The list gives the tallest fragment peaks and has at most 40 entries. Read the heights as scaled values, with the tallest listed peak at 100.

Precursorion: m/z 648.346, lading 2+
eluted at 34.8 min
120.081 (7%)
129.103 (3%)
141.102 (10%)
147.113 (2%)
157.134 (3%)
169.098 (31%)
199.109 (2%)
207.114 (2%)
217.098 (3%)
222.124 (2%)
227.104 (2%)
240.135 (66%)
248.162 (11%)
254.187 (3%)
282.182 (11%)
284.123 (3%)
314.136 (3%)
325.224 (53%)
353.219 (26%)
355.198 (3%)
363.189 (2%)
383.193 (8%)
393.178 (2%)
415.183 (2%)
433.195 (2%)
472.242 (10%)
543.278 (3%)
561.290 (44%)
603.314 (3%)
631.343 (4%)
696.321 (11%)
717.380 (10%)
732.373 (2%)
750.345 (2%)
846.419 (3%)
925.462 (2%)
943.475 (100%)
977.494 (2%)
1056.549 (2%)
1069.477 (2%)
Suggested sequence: APAIPEGVPTDTK (high)
PTMs: none; Theoretical neutral mass: 1294.6769 Da; From protein: Charged multivesicular body protein 5 (CHMP5, Q9NZZ3); Residues: 189-201; Protein's organism: Homo sapiens; Stretches of unproven order: A1-P2, G7-V8, P9-T10
Explained peaks: 943.475 = y9; 240.135 = b3; 325.224 = a4; 561.290 = y5; 169.098 = b2; 353.219 = b4; 248.162 = y2; 282.182 = internal PAI; 472.242 = y9²⁺; 717.380 = y7; 141.102 = a2; 383.193 = internal PEGV; 846.419 = y8; 129.103 = y1-H2O; 543.278 = y5-H2O; 355.198 = internal GVPT; 314.136 = internal PTD; 284.123 = internal PEG; 147.113 = y1; 222.124 = b3-H2O; 925.462 = y9-H2O; 415.183 = internal PTDT; 363.189 = y3; 227.104 = internal PE; 199.109 = internal PT

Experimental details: Taxonomy: Homo sapiens. Fragmentation was done with HCD.